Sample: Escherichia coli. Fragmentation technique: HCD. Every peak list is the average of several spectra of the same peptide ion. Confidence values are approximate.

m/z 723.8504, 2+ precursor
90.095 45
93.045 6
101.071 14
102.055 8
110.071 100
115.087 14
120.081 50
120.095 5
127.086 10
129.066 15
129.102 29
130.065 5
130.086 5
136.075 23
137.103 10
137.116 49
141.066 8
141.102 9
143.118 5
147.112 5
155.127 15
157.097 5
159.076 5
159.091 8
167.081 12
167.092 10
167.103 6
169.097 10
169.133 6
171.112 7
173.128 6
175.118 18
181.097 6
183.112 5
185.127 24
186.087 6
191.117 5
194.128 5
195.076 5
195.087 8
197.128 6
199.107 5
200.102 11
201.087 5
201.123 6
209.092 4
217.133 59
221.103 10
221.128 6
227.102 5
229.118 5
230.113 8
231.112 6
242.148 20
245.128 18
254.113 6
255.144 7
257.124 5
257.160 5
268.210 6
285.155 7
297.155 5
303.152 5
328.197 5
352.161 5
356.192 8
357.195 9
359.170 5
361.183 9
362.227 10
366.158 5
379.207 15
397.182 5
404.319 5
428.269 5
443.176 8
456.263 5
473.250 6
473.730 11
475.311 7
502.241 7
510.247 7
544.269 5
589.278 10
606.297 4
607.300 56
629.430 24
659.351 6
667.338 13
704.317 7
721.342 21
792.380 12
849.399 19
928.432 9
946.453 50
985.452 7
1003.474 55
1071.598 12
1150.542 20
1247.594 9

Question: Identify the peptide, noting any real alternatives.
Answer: AGAPFGPGANPMHGR[Label:13C(6)15N(4)] (very high)

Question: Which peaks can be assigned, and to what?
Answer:
101.071,a2
110.071,immonium H
120.081,immonium F
129.066,b2
141.102,int(AP-CO)
167.092,int(HG-CO)
169.097,int(AP)
185.127,y1
186.087,int(AN)
195.087,int(HG)
200.102,b3
217.133,int(PF-CO)
242.148,y2
245.128,int(PF)
297.155,b4
359.170,int(FGPG)
366.158,int(PMH)
379.207,y3
473.730,y9++
502.241,y10++
510.247,y4
607.300,y5
704.317,y6-NH3
721.342,y6
792.380,y7
849.399,y8
946.453,y9
1003.474,y10
1150.542,y11
1247.594,y12

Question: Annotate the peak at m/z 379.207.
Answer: It is y3 at m/z 379.207: the last 3 residues (HGR), charge 1+.

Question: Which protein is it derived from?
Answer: Formate acetyltransferase 1 (pflB, P09373), residues 626 to 640.